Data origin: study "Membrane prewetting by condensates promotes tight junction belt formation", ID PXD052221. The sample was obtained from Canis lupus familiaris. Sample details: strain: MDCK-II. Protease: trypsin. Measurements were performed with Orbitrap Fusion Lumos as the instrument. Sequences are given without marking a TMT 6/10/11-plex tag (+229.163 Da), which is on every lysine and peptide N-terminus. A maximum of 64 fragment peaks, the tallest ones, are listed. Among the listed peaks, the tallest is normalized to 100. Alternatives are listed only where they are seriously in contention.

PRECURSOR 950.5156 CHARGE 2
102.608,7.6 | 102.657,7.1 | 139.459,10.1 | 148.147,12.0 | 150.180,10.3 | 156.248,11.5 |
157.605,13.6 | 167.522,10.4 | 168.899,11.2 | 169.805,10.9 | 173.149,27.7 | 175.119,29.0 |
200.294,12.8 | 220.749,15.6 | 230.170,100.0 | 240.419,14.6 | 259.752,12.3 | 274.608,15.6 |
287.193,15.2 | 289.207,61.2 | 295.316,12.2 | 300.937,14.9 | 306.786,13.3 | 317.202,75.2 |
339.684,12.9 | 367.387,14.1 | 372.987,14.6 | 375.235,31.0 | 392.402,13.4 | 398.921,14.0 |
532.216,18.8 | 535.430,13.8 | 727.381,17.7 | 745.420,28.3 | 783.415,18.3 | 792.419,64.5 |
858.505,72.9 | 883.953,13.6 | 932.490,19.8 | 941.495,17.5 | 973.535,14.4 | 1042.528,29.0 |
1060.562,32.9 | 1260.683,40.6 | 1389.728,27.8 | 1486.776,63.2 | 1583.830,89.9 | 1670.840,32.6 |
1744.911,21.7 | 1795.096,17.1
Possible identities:
- SPPESLSDLGAIESLR [almost certain]
Elemental formula: C79[13C]4H139N20[15N]O29; Calculated monoisotopic mass: 1899.0152 Da; Intensity explained: 62%; Bond coverage: 11 of 15; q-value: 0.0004; Species: Canis lupus; Observed mass: 1899.017 Da
Peak annotations:
mz,ion
175.119,y1
230.170,intact tag
289.207,a1
317.202,b1
375.235,y3
727.381,b5
745.420,y7
783.415,y15-H2O++
792.419,y15++
858.505,y8
973.535,y9
1042.528,b8
1060.562,y10
1260.683,y12
1389.728,y13
1486.776,y14
1583.830,y15